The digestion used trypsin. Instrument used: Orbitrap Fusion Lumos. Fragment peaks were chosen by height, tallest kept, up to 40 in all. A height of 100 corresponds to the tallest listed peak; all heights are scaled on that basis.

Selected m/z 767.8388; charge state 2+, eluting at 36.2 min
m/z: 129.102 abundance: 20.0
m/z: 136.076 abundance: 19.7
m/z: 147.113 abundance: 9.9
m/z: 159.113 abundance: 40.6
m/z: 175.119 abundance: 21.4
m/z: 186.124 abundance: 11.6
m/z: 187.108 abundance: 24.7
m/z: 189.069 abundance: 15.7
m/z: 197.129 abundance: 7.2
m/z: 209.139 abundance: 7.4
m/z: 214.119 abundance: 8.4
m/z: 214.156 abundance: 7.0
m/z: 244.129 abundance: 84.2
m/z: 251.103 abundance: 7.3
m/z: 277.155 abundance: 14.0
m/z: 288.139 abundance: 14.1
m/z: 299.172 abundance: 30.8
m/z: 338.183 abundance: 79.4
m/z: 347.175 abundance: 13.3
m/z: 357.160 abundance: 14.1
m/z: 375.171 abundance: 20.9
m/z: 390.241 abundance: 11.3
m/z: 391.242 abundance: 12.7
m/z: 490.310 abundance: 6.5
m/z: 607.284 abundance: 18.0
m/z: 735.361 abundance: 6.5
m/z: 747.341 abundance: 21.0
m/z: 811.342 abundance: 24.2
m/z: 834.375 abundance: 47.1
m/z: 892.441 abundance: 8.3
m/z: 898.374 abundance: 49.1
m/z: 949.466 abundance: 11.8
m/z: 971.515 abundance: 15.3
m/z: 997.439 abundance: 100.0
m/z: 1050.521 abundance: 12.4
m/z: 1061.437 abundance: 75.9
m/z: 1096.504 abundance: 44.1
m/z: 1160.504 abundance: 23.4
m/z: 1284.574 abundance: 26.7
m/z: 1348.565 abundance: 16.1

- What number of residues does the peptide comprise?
  Its length is 14 residues.

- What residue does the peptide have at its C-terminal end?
  The residue is arginine (R).

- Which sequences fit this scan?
  SVGMVYSGM[Oxidation]GPDYR - secure

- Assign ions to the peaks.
  175.12 y1
338.18 y2
607.28 y5
811.34 y7
898.37 y8
1061.44 y9
1160.50 y10
1348.57 y12
187.11 b2
244.13 b3
375.17 b4
747.34 y7-CH4SO
834.38 y8-CH4SO
997.44 y9-CH4SO
1096.50 y10-CH4SO
1284.57 y12-CH4SO
357.16 b4-H2O
159.11 a2
347.18 a4
189.07 GM internal
251.10 YS internal
288.14 VGM internal
136.08 imm Y